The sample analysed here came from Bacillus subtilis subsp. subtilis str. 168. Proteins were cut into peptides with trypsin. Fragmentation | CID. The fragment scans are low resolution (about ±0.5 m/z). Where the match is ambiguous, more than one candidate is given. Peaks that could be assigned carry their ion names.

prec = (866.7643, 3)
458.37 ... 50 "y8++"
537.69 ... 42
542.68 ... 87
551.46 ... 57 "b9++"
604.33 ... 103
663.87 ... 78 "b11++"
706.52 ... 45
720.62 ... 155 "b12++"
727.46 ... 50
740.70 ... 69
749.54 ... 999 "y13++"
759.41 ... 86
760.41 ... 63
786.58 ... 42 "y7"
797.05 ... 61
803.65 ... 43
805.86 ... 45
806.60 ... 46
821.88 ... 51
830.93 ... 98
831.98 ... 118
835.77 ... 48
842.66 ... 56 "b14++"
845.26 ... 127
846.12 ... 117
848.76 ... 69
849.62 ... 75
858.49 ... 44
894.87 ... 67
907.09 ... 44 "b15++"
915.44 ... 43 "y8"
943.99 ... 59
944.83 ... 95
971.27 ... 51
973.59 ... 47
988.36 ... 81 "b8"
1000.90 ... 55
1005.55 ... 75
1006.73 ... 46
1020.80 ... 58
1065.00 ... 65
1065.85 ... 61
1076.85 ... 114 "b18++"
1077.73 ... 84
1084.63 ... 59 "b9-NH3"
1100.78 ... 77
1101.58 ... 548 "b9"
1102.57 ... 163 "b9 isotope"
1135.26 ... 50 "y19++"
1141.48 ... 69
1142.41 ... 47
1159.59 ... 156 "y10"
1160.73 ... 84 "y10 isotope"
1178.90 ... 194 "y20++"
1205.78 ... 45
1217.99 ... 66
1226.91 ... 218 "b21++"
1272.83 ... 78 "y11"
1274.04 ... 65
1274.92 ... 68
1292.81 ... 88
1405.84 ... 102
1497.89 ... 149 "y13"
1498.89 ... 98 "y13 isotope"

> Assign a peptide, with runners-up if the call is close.
1. NQSNDRLC[Carbamidomethyl]IPQIDEEQVLEGLK: 0.99

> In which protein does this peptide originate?
Branched-chain-amino-acid aminotransferase 2 (ilvK, P39576), residues 97 to 118.

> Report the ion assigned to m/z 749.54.
m/z 749.54 is y13++: the last 13 residues (PQIDEEQVLEGLK), charge 2+.

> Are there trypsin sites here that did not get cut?
After R6; 1 in total.